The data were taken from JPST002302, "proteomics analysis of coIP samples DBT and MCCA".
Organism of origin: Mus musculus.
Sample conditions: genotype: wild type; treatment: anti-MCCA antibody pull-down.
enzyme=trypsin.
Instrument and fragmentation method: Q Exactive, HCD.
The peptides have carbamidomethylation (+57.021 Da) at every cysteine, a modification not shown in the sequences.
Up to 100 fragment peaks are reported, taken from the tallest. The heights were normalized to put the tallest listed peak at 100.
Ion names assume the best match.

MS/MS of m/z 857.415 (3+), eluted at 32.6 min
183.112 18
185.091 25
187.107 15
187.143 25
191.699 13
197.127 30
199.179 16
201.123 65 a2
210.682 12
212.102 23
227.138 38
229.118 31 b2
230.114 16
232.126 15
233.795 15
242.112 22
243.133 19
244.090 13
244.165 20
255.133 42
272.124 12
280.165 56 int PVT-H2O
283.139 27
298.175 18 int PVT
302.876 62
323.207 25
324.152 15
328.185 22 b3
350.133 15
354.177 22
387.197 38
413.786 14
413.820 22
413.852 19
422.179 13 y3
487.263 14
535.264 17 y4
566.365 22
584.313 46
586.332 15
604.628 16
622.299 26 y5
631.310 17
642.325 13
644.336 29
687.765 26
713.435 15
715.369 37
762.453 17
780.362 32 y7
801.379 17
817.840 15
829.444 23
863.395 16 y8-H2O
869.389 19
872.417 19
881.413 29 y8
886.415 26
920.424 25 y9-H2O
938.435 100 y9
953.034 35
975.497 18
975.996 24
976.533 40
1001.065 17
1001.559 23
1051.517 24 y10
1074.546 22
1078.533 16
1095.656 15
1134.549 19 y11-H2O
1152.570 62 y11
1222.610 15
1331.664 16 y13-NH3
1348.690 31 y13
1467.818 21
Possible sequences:
1. DIVM[+15.9949]TQAVFSNPVTLGTSASISCR (0.90)
Mods: oxidation on M4; Molecular formula: C108H180N30O38S2; Intensity explained: 32%; Bond coverage: 11 of 23; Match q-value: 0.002; Protein: Ig kappa chain V-II region 17S29.1 (P03976); Position in protein: 1-24; Protein's organism: Mus musculus; Precursor neutral mass: 2569.223 Da